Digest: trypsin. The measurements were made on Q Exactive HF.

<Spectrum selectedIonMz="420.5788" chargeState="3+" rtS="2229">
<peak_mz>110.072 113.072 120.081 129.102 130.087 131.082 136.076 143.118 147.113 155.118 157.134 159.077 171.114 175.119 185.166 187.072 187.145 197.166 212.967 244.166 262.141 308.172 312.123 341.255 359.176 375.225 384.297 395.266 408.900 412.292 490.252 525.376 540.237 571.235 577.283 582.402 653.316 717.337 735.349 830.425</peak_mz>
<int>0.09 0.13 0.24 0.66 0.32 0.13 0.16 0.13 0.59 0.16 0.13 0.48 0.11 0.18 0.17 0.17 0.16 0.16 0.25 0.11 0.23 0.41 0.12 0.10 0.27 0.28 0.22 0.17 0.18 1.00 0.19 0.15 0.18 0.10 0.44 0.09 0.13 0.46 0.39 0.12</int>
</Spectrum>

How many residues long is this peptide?
Number of residues: 12.

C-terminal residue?
Lysine [K].

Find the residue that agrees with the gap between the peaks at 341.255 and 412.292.
They sit 71.037 apart, and that matches alanine (A) (residue mass 71.037).

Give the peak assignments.
147.11: y1 +K, 262.14: y2 +D, 375.23: y3 +L, 490.25: y4 +D, 577.28: y5 +S, 735.35: y7 +GT, 341.26: b3 +KIV, 412.29: b4 +A, 525.38: b5 +I, 582.40: b6 +G, 129.10: y1-H2O, 130.09: y1-NH3, 717.34: y7-H2O, 359.18: y7-H2O 2+, 830.43: y8-H2O, 395.27: b4-NH3, 384.30: a4, 131.08: internal GT-CO, 143.12: internal VA-CO, 159.08: internal GT, 171.11: internal VA

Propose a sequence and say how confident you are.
{"KIVAIGTSDLDK": "99%"}

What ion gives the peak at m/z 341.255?
Peak at m/z 341.255, assigned b3: the first 3 residues (KIV), charge 1+.

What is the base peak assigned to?
The peak at m/z 412.292 is assigned to b4, which represents the first 4 residues (KIVA), charge 1+.

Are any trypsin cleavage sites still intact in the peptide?
Uncut after K1; total 1.